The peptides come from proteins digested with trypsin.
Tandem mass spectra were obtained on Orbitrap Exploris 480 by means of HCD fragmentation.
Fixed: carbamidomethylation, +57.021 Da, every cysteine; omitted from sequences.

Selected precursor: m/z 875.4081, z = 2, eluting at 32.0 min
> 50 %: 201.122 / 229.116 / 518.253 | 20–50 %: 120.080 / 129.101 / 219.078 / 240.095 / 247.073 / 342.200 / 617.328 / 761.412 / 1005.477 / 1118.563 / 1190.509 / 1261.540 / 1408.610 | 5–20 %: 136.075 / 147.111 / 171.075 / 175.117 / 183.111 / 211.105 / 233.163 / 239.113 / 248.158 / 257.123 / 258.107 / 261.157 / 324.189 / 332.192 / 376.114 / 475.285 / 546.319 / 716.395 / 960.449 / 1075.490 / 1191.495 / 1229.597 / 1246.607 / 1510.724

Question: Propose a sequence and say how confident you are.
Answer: DMEQQLEDGSAANLTK (confidence 90%)

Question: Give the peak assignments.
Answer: 147.111 (y1), 248.158 (y2), 475.285 (y4), 546.319 (y5), 761.412 (y8), 1005.477 (y10), 1118.563 (y11), 1246.607 (y12), 247.073 (b2), 376.114 (b3), 129.101 (y1-H2O), 1229.597 (y12-NH3), 219.078 (a2), 257.123 (internal AAN)

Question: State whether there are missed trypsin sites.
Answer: No site was missed.

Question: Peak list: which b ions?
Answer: b2 and b3.